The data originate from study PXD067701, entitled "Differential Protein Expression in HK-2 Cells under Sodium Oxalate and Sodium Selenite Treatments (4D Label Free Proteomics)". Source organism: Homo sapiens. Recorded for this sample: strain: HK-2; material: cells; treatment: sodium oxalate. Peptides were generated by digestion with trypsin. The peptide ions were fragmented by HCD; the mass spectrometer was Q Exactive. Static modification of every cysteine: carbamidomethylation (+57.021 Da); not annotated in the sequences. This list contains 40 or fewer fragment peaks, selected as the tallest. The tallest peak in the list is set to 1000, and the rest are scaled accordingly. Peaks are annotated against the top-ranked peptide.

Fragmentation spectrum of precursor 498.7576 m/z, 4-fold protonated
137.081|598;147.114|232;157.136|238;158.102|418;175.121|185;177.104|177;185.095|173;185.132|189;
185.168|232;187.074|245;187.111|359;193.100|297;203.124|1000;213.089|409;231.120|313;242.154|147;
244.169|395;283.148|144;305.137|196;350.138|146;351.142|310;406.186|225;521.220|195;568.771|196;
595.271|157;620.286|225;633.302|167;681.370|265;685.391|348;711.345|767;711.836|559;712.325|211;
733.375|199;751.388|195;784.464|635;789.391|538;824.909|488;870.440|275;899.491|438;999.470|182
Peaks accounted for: 175.121 (y1+ +R), 406.186 (y3+ +CA), 521.220 (y4+ +D), 620.286 (y5+ +V), 733.375 (y6+ +L), 870.440 (y7+ +H), 999.470 (y8+ +E), 568.771 (y9++ +H), 633.302 (y10++ +E), 711.345 (y12++ +GV), 789.391 (y14++ +GV), 824.909 (y15++ +A), 231.120 (b2+ +MV), 203.124 (a2+), 242.154 (int LAG)
Best candidate: MVLAGVGVEHEHLVDCAR
Certainty: confident, 99%
Formula: C84H138N26O26S2
Theoretical neutral mass: 1990.9717 Da
Matched intensity: 40%
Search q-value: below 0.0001
From protein: Mitochondrial-processing peptidase subunit alpha (PMPCA, Q10713)
Residues: 251-268
Residues whose order the peaks leave open: M1-V2, G5-V6, G7-V8, C16-A17